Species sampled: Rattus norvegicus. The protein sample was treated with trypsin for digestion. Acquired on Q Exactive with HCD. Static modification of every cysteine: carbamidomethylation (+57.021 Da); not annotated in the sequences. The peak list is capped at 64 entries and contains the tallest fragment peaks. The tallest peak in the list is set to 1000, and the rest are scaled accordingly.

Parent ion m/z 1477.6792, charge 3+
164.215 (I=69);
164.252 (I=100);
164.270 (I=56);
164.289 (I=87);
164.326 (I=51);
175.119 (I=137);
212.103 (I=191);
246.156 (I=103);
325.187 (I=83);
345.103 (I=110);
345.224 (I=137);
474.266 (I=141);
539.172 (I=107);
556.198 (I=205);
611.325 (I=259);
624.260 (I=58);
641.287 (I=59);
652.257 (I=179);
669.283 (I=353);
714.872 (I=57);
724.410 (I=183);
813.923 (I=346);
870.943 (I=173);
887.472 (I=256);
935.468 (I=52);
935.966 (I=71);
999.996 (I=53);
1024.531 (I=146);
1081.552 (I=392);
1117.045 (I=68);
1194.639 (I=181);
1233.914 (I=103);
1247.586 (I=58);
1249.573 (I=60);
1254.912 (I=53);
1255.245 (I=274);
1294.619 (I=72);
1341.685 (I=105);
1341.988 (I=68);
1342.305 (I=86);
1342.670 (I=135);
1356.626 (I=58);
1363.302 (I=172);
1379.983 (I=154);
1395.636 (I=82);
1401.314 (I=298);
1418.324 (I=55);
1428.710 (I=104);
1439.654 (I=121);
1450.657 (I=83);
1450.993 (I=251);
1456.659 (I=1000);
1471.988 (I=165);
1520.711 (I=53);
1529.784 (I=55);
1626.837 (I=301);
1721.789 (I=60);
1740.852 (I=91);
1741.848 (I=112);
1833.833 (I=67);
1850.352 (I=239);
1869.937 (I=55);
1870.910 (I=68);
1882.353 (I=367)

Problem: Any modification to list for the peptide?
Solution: Yes, list oxidation on M17.

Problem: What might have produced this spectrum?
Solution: DDNPNLPPFQRPEAEAM[+15.9949]CTSFQENPTSFLGHYLHEVAR
ID confidence: 99%

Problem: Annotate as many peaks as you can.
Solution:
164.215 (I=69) n/a;
164.252 (I=100) n/a;
164.270 (I=56) n/a;
164.289 (I=87) n/a;
164.326 (I=51) n/a;
175.119 (I=137) y1;
212.103 (I=191) internal NP;
246.156 (I=103) y2;
325.187 (I=83) internal PNL;
345.103 (I=110) b3;
345.224 (I=137) y3;
474.266 (I=141) y4;
539.172 (I=107) b5-NH3;
556.198 (I=205) b5;
611.325 (I=259) y5;
624.260 (I=58) n/a;
641.287 (I=59) a6;
652.257 (I=179) b6-NH3;
669.283 (I=353) b6;
714.872 (I=57) y12 2+;
724.410 (I=183) y6;
813.923 (I=346) y14 2+;
870.943 (I=173) y15 2+;
887.472 (I=256) y7;
935.468 (I=52) y16 2+;
935.966 (I=71) y16 2+ isotope;
999.996 (I=53) n/a;
1024.531 (I=146) y8;
1081.552 (I=392) y9;
1117.045 (I=68) n/a;
1194.639 (I=181) y10;
1233.914 (I=103) n/a;
1247.586 (I=58) n/a;
1249.573 (I=60) n/a;
1254.912 (I=53) n/a;
1255.245 (I=274) n/a;
1294.619 (I=72) b11;
1341.685 (I=105) n/a;
1341.988 (I=68) n/a;
1342.305 (I=86) n/a;
1342.670 (I=135) n/a;
1356.626 (I=58) n/a;
1363.302 (I=172) n/a;
1379.983 (I=154) n/a;
1395.636 (I=82) n/a;
1401.314 (I=298) n/a;
1418.324 (I=55) n/a;
1428.710 (I=104) n/a;
1439.654 (I=121) n/a;
1450.657 (I=83) n/a;
1450.993 (I=251) n/a;
1456.659 (I=1000) n/a;
1471.988 (I=165) precursor-NH3 3+;
1520.711 (I=53) b13;
1529.784 (I=55) y13;
1626.837 (I=301) y14;
1721.789 (I=60) n/a;
1740.852 (I=91) n/a;
1741.848 (I=112) n/a;
1833.833 (I=67) n/a;
1850.352 (I=239) n/a;
1869.937 (I=55) y16;
1870.910 (I=68) n/a;
1882.353 (I=367) n/a

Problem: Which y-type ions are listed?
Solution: y1, y2, y3, y4, y5, y6, y7, y8, y9, y10, y12, y13, y14, y15 and y16.